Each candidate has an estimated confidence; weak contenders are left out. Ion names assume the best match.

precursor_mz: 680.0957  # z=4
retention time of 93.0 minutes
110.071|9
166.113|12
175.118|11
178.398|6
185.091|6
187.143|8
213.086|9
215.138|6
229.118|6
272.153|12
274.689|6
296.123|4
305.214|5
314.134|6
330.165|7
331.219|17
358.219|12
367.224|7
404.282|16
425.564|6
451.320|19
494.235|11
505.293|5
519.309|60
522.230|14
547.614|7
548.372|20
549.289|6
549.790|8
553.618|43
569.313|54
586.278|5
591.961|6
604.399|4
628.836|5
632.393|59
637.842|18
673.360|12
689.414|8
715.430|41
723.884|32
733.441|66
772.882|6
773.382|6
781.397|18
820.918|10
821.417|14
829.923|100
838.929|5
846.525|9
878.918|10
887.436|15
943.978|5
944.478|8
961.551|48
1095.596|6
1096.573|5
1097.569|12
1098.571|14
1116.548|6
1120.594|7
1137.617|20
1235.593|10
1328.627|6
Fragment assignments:
- 175.118: y1
- 331.219: y2
- 166.113: y2++
- 272.153: y4++
- 1235.593: y10
- 878.918: y15++
- 586.278: y15+++
- 404.282: b1
- 519.309: b2
- 632.393: b3
- 733.441: b4
- 846.525: b5
- 961.551: b6
- 1137.617: y10-H3PO4
- 569.313: y10-H3PO4++
- 637.842: y11-H3PO4++
- 673.360: y12-H3PO4++
- 723.884: y13-H3PO4++
- 829.923: y15-H3PO4++
- 887.436: y16-H3PO4++
- 943.978: y17-H3PO4++
- 715.430: b4-H2O
- 604.399: a3
- 185.091: int(DP-CO)
- 187.143: int(LT-CO)
- 213.086: int(DP)
- 215.138: int(LT)
- 229.118: int(DL)
- 296.123: int(PDT-H2O)
- 314.134: int(PDT)
- 330.165: int(DLT)
- 522.230: int(PDTAH)
- 110.071: immonium H
- 305.214: whole tag
- 944.478: y17-H3PO4++ isotope
Peptide call: [TMTpro]-VDLTLDPDTAHPALMLS[Phospho]PDRR, 99%
PTMs: a TMTpro tag on the N-terminus and phosphorylation on S17; Molecular formula: C108[13C]7H191N30[15N]2O39PS; Theoretical neutral mass: 2716.3580 Da; Precursor error: -1.6 ppm; Share of listed intensity explained: 72%; Backbone bonds with an ion: 10 of 20; Protein: E3 ubiquitin-protein ligase TRIM41 (TRIM41, Q8WV44); Residues: 431-451; Organism: Homo sapiens; Observed mass: 2716.354 Da

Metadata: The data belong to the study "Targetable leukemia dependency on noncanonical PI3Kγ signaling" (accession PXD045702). Taxon: Homo sapiens. Sample conditions: extract: phosphopeptide enrichment (Fe-NTA). For digestion, trypsin was used. Fragmentation: HCD; instrument: Orbitrap Fusion Lumos.